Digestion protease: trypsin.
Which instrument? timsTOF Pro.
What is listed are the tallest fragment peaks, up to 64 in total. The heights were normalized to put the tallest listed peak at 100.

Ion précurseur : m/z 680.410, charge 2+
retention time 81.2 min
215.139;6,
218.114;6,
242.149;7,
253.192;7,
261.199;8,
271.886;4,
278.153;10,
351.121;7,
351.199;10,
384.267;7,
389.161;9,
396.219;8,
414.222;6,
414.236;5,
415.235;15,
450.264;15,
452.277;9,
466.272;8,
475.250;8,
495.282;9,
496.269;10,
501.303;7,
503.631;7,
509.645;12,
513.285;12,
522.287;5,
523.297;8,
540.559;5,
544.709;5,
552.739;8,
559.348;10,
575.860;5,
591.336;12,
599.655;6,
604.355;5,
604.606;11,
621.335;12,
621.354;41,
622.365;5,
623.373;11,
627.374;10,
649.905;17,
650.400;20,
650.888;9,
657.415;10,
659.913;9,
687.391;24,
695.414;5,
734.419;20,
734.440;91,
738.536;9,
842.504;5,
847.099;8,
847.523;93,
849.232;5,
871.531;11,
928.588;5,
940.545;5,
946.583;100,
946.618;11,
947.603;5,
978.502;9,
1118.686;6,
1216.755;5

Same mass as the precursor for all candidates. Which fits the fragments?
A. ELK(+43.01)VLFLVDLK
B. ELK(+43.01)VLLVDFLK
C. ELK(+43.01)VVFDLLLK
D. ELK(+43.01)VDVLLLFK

Option B.

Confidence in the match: 0.90
Fragment ions: 522.287 = y4+ | 621.354 = y5+ | 734.440 = y6+ | 847.523 = y7+ | 946.583 = y8+ | 559.348 = y9++ | 414.236 = b3+ | 928.588 = y8-H2O+ | 396.219 = b3-H2O+ | 495.282 = b4-H2O+ | 496.269 = b4-NH3+ | 215.139 = a2+ | 475.250 = internal LVDF